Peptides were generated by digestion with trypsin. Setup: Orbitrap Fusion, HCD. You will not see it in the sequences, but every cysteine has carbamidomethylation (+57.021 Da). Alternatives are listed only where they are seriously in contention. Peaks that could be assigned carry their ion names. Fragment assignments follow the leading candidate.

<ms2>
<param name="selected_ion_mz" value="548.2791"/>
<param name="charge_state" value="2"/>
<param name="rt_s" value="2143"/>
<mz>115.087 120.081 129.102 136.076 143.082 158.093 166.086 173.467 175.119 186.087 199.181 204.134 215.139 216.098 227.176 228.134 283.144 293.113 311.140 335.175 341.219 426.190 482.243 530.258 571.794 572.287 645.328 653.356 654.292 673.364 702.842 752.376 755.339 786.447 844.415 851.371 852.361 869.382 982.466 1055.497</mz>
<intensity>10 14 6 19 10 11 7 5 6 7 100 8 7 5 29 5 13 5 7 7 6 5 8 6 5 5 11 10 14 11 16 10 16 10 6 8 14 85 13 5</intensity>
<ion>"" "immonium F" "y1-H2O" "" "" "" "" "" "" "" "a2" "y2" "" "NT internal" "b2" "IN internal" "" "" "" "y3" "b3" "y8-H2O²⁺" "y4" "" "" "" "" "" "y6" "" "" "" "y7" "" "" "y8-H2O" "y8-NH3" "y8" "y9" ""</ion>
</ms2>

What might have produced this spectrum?
IINTGDFMGK (firm, 99%)

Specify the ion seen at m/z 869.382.
m/z 869.382 represents y8, namely the last 8 residues (NTGDFMGK), charge 1+.

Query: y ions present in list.
y2, y3, y4, y6, y7, y8 and y9.

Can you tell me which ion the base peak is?
Assignment for m/z 199.181: a2, i.e. the first 2 residues (II), charge 1+, minus CO.

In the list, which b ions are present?
b2 and b3.